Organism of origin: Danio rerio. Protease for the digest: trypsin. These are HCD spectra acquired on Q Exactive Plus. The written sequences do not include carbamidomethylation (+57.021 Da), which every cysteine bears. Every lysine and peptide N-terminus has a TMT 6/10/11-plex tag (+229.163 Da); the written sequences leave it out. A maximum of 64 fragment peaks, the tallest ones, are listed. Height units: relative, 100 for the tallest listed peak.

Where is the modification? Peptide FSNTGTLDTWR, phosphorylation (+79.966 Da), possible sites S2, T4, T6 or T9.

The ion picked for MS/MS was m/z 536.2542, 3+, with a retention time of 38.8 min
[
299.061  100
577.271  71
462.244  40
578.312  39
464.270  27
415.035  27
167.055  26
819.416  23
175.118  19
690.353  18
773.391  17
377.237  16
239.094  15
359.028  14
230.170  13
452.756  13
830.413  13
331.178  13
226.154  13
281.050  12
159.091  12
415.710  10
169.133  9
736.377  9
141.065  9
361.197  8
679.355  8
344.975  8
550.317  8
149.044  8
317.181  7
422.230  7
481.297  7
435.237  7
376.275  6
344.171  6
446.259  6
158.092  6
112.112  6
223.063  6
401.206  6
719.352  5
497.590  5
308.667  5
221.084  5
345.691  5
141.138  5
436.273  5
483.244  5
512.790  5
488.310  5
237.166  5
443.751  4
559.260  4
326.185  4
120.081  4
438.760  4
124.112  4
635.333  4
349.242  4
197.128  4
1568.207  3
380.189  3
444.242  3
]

Localized to T6: FSNTGT[+79.9663]LDTWR. Supporting ion data: b4 at 679.355 and b5 at 736.377. Fit: T6, not T4. Putting the modification on T6 matches y3 at 462.244, y4 at 577.271 and y5 at 690.353; putting it on T9 does not. Checked against b2 at 464.270, b3 at 578.312 and b5 at 736.377: T6 fits, no fit for S2.

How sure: confident
Annotation: 120.081 -> imm F | 158.092 -> y1-NH3 | 159.091 -> imm W | 175.118 -> y1 | 230.170 -> tag ion | 344.171 -> y2-NH3 | 349.242 -> a1 | 361.197 -> y2 | 377.237 -> b1 | 415.710 -> y7-H3PO4^2+ | 436.273 -> a2 | 446.259 -> b2-H2O | 462.244 -> y3 | 464.270 -> b2 | 550.317 -> a3 | 559.260 -> y4-H2O | 577.271 -> y4 | 578.312 -> b3 | 679.355 -> b4 | 690.353 -> y5 | 719.352 -> b5-NH3 | 736.377 -> b5 | 773.391 -> y6-H3PO4 | 819.416 -> b6-H3PO4 | 830.413 -> y7-H3PO4